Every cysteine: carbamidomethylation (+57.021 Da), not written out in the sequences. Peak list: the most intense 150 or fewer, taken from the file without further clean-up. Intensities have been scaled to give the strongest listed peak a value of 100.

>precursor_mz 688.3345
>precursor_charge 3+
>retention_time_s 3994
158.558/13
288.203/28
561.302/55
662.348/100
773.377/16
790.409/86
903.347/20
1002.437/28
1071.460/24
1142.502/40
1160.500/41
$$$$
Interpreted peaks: 662.348 y(6) | 790.409 y(7) | 561.302 y(5) | 1160.500 b(10) | 1142.502 b(10)-H2O | 288.203 y(2) | 1002.437 b(8) | 1071.460 b(9)-H2O | 773.377 y(7)-NH3
Likeliest peptide: VYHVCDEVSAIQTGSEIR
Conf.: 0.90
Modifications: only the fixed ones
Molecular formula: C87H139N25O31S
Calculated mass: 2061.9790 Da
Precursor error: +1.3 ppm
Backbone bonds with an ion: 6 of 17
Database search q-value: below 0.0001
Order taken from the database: V1-V8, S9-A10, G14-E16, I17-R18

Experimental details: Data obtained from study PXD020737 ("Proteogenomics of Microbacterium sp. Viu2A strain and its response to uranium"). The sample was taken from Microbacterium sp. Experimental condition: strain: Viu2A. The proteins underwent trypsin digestion. Instrument of acquisition: Q Exactive HF.